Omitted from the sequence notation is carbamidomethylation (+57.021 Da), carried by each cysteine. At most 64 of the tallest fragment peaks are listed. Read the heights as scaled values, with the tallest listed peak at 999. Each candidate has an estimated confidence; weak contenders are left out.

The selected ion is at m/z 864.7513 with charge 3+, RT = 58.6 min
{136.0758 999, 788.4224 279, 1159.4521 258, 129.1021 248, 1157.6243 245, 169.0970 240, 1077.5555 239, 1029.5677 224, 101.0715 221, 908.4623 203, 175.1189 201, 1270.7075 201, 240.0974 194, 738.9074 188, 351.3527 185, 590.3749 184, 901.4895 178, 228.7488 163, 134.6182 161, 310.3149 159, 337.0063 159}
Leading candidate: DFSSHDEINNYLQQIDQLKER
Est. probability: 90%
Could also be: none
PTMs: none; Elemental formula: C111H170N32O40; Theoretical neutral mass: 2591.2252 Da; Mass error: +2.6 ppm; Bonds covered: 6 of 20; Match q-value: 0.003; Residues the ladder does not order: D1-N10, Q14-I15, D16-E20
Matched peaks: immonium Y at 136.0758; y6 at 788.4224; b10 at 1159.4521; y9 at 1157.6243; y8 at 1029.5677; immonium Q at 101.0715; y1 at 175.1189; y10 at 1270.7075

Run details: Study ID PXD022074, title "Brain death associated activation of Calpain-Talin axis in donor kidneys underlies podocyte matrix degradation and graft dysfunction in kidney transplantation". This one is from Homo sapiens. Sample details: run type: fraction series; material: kidney cortex biopsy, pooled; fraction: gel slice 03. Proteolysis was carried out with trypsin. The peptides were measured on Q Exactive HF.